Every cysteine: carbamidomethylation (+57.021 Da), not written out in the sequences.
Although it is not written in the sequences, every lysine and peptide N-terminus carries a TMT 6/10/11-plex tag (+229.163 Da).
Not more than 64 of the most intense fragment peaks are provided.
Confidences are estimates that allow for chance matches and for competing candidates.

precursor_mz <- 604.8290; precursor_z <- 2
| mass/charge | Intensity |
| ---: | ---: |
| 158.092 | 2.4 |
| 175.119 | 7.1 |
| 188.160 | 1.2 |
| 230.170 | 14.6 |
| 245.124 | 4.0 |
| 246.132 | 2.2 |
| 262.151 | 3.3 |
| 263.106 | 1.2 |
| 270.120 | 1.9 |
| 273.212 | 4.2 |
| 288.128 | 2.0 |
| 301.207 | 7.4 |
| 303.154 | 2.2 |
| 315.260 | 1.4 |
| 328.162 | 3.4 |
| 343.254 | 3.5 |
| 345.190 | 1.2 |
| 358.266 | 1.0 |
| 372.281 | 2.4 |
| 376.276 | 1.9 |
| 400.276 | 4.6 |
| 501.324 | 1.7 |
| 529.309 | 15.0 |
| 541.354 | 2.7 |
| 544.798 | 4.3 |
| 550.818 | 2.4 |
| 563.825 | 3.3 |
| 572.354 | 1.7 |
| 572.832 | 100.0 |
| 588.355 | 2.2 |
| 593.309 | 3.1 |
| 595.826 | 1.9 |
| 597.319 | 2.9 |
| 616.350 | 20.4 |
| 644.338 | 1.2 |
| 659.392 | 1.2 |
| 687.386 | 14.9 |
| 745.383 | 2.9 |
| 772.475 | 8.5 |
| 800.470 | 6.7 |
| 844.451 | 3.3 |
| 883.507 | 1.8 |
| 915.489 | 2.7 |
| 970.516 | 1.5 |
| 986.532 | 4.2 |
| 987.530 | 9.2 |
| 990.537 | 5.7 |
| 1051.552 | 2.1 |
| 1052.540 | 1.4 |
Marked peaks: y1 = 175.119, y2 = 262.151, y5 = 593.309, b1 = 301.207, b2 = 400.276, b3 = 501.324, b4 = 616.350, b5 = 687.386, b6 = 800.470, y1-NH3 = 158.092, y2-NH3 = 245.124, y3-CH4SO = 345.190, y5-CH4SO = 529.309, y6-CH4SO = 644.338, y7-CH4SO = 745.383, y8-CH4SO = 844.451, b7-CH4SO = 883.507, a1 = 273.212, a2 = 372.281, a4 = 588.355, a5 = 659.392, a6 = 772.475, parent-CH4SO^2 = 572.832, parent-H2O^2 = 595.826, tag ion = 230.170
Best candidate: AVTDAIM[+15.9949]SR, probability 99%
Modifications: oxidation on M7; Theoretical neutral mass: 1207.6434 Da; Mass error: +0.1 ppm; Share of listed intensity explained: 78%; Bonds covered: 8 of 8; Precursor neutral mass: 1207.643 Da; Stretches of unproven order: none

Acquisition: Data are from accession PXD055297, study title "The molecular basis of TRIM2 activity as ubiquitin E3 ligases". Species in the dataset: Homo sapiens and Mus musculus. The study identifies ubiquitination substrates of the E3 ligase TRIM2 with ubiquitin-specific proximity labelling and TMT proteomics in transfected HEK293-T cells, maps TMEM106B ubiquitination sites and interactors, and profiles the full proteome of wild type versus TRIM2/TRIM3 double knockout mouse stem cell-derived neurons. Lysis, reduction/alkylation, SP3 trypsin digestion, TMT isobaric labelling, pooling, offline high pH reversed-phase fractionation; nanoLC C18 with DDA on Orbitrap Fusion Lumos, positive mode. Sample conditions: method: TMT isobaric labelling, high pH reversed-phase fractionation, nanoLC-MS/MS DDA; fraction: fraction 11. The peptides come from proteins digested with trypsin. Fragmentation = HCD.